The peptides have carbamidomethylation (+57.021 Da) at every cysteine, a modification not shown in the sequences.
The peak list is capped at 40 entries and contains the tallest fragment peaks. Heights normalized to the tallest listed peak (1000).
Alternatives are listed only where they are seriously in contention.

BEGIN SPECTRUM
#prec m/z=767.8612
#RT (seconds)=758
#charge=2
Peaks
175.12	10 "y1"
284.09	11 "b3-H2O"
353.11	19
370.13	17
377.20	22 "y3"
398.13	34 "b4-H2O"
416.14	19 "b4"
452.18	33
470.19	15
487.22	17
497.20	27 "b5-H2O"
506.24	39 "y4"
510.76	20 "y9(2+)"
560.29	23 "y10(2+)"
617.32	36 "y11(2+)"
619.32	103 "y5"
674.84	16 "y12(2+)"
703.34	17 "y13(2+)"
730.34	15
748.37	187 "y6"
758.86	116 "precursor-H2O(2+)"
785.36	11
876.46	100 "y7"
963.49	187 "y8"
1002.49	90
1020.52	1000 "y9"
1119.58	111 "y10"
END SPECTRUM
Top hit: EGDNVGSKEIEMAR (near certain)
Elemental formula: C61H103N19O25S; Backbone bonds with an ion: 12 of 13; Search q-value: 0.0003; From protein: Heat shock protein 90, putative (BN1205_104350, B9QJS4); Residues: 748-761; Precursor neutral mass: 1533.708 Da; Order not shown by the fragments: M12-A13

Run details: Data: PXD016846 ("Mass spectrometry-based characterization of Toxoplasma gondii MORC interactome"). The study covers Toxoplasma gondii RH and Toxoplasma gondii PRU. Sample details: genotype: HA-Flag-tagged MORC, ku80 knockout; material: parasite cell extract, affinity purified eluate gel band; treatment: anti-FLAG pull-down of MORC. Digestion: trypsin.